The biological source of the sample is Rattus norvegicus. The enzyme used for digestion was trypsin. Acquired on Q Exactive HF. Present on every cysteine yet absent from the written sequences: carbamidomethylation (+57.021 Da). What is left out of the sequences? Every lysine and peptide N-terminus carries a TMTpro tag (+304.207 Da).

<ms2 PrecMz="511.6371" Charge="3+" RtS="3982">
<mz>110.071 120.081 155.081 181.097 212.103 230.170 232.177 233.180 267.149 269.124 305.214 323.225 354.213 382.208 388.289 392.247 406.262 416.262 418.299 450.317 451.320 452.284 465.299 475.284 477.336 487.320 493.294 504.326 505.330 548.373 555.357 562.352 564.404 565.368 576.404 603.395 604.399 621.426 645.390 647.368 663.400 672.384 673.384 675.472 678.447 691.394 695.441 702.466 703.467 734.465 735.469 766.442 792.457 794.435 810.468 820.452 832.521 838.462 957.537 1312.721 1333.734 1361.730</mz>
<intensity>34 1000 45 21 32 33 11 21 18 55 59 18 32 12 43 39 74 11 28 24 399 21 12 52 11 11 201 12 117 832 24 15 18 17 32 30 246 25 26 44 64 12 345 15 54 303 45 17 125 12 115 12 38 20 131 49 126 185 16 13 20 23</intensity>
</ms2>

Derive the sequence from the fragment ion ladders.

From precursor m/z 511.6371 and charge 3+, the neutral mass comes to 1531.889 Da.

y ladder (C-terminus first), start = water + proton (19.018):
y1 451.320: +432.302 = K(+304.21)
y2 548.373: +97.053 = P
y3 695.441: +147.068 = F
The whole peptide (MH+) lies 837.46 above the last y ion, matching an unassigned stretch

b series | from N-terminus | start H+ (1.007):
b1 406.262: +405.255 = T with the terminal +304.21
b2 493.294: +87.032 = S
b4 691.394: +198.100 = perhaps P + T (order unknown)
b5 838.462: +147.068 = F
MH+ less water exceeds the last b ion by 676.42, corresponding to an unassigned stretch

The steps fix TS{198.100}FFPK, where a mass stands for residues that they leave open.

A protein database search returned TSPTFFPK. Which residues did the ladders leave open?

198.100: PT, 198.100 by calculation
The whole peptide comes to 1531.890 Da, against 1531.889 measured.

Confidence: 99%
Labelled peaks: immonium F at 120.081, intact tag at 305.214, b1 at 406.262, y1 at 451.320, a2 at 465.299, b2-H2O at 475.284, b2 at 493.294, y2 at 548.373, a3 at 562.352, a4 at 663.400, b4-H2O at 673.384, b4 at 691.394, y3 at 695.441, a5 at 810.468, b5-H2O at 820.452, b5 at 838.462